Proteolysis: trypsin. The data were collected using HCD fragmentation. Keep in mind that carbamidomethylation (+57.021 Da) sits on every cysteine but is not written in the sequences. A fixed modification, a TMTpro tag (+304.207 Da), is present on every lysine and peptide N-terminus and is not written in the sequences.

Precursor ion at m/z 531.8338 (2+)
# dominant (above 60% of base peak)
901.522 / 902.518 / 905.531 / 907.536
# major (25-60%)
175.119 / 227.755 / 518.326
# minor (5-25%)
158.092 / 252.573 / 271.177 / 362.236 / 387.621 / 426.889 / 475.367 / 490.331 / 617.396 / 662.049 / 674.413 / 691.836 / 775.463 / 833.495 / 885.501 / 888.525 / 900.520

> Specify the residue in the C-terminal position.
Arginine [R].

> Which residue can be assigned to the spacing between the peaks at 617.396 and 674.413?
Gap: 57.017 | Match: glycine (G) | Residue mass: 57.021

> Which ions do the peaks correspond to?
y1-NH3+ (158.09), y1+ (175.12), y2-NH3+ (271.18), b1+ (362.24), a3+ (490.33), b3+ (518.33), b4+ (617.40), b5+ (674.41), b6+ (775.46)

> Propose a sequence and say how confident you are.
1. GGVVGTLR [0.99]

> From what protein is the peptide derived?
Protein HGH1 homolog (HGH1, Q9BTY7), residues 218 to 225.

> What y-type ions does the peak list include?
y1.

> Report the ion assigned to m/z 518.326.
For m/z 518.326, the assignment is b3+: the first 3 residues (GGV), charge 1+.

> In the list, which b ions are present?
b1, b3, b4, b5 and b6.